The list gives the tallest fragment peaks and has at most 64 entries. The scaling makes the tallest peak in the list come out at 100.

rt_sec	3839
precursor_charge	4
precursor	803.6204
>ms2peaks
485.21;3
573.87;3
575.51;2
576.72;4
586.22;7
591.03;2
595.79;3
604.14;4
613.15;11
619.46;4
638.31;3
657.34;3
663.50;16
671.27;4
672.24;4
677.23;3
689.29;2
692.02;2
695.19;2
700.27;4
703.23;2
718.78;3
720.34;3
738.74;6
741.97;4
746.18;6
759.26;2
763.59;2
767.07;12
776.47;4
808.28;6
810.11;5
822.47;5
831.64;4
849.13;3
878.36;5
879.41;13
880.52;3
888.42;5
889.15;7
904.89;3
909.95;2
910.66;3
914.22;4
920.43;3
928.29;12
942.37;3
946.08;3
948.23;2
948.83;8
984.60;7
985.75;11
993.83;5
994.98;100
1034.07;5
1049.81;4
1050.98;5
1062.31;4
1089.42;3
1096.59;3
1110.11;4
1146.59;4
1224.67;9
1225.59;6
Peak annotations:
  485.21 y4
  671.27 y6
  808.28 y7
  879.41 y8
  1089.42 y10
  1146.59 y11
  767.07 y15(2+)
  663.50 y19(3+)
  619.46 b5
  720.34 b6
  1096.59 b10
  1224.67 b11
  613.15 b11(2+)
  985.75 y19-18(2+) or y19-17(2+)
  880.52 y8 isotope
  1225.59 b11 isotope
Best hit: AKKYQTAGFTQPDDQGAEEGPLAHADDHVD
Estimated probability: 99%
Mods: none | Elemental formula: C137H203N39O51 | Theoretical neutral mass: 3210.4490 Da | Matched intensity: 28% | Bonds covered: 11 of 29 | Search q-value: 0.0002

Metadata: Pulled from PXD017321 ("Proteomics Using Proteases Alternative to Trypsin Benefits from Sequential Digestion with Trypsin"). The sample is from Schizosaccharomyces pombe OY26. The sample: strain: oy26; material: whole cell lysate; extract: in-gel digest with GluC. The protease used was Glu-C. Measured on LTQ Orbitrap Elite (CID). Fragments were measured at unit resolution, so match them within 0.5 m/z.